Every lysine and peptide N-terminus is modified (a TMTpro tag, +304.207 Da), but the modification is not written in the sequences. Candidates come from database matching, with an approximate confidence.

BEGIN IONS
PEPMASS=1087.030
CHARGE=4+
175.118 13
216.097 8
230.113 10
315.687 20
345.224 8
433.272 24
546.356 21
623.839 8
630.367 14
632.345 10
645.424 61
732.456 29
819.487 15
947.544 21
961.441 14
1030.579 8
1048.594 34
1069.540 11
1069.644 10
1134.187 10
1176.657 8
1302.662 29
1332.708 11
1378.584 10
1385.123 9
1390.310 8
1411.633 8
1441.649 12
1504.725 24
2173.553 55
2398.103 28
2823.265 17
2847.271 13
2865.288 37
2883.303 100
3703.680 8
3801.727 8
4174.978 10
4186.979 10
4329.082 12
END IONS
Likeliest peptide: QLVSSQTQSSIPGGSADSYTSRPSDSDVSLEEDREAVR
Chance of being right: 90%
Modifications: only the fixed ones
Chemical formula: C172[13C]7H291N51[15N]2O72
Calculated monoisotopic mass: 4344.0914 Da
Intensity explained: 59%
Taxon: Mus musculus
Order not fixed by the main ion series: S9-I11, P12-D17, S18-D25, S26-D27, V28-D33, R34-E35, A36-V37
Matched peaks: 175.118: y1; 216.097: int. SQ; 230.113: int. QT; 315.687: y5^2; 345.224: y3; 433.272: b1; 546.356: b2; 630.367: y5; 645.424: b3; 732.456: b4; 819.487: b5; 947.544: b6; 961.441: y27^3; 1030.579: b7-H2O; 1048.594: b7; 1176.657: b8; 1302.662: y11; 1332.708: b10-H2O; 1441.649: y27^2; 1504.725: y13; 2398.103: y21; 2865.288: y27-NH3

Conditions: Biological source: Mus musculus. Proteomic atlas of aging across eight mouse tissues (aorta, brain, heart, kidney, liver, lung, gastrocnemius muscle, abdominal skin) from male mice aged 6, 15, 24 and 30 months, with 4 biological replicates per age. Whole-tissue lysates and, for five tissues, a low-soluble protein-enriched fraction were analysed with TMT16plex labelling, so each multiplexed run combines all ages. Experimental condition: strain: C57BL/6J; genotype: wild type; mixed in run: ages 6, 15, 24 and 30 months. Digested with trypsin. Spectrometer: Orbitrap Fusion Lumos.